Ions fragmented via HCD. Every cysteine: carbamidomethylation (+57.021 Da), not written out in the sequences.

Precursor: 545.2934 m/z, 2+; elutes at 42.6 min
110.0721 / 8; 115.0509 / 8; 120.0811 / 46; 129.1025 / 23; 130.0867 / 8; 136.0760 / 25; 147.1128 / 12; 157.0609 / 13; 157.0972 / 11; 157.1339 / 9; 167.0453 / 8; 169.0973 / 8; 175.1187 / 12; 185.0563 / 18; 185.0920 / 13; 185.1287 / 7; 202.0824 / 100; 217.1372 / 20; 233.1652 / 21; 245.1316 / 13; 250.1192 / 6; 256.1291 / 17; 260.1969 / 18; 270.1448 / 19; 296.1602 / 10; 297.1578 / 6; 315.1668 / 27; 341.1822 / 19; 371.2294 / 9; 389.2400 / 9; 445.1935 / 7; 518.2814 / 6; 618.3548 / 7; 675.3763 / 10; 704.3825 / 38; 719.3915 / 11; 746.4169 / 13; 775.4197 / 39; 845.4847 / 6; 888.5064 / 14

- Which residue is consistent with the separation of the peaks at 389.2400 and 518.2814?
  The gap comes to 129.0414. The residue that fits is glutamate (E), residue mass 129.0426.

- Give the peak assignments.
  - 129.1025: y1-H2O
- 130.0867: y1-NH3
- 147.1128: y1
- 157.1339: int(LA-CO)
- 185.0563: b2-NH3
- 185.1287: int(LA)
- 202.0824: b2
- 260.1969: y2
- 297.1578: b3-H2O
- 315.1668: b3
- 371.2294: y3-H2O
- 389.2400: y3
- 445.1935: int(SVEE)
- 518.2814: y4
- 704.3825: y6
- 775.4197: y7
- 888.5064: y8

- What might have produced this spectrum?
  SNLASVEELK (0.99)

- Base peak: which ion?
  The ion b2 gives the peak at m/z 202.0824; it corresponds to the first 2 residues (SN), charge 1+.

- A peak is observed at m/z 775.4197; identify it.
  The annotation at m/z 775.4197 is y7, which stands for the last 7 residues (ASVEELK), charge 1+.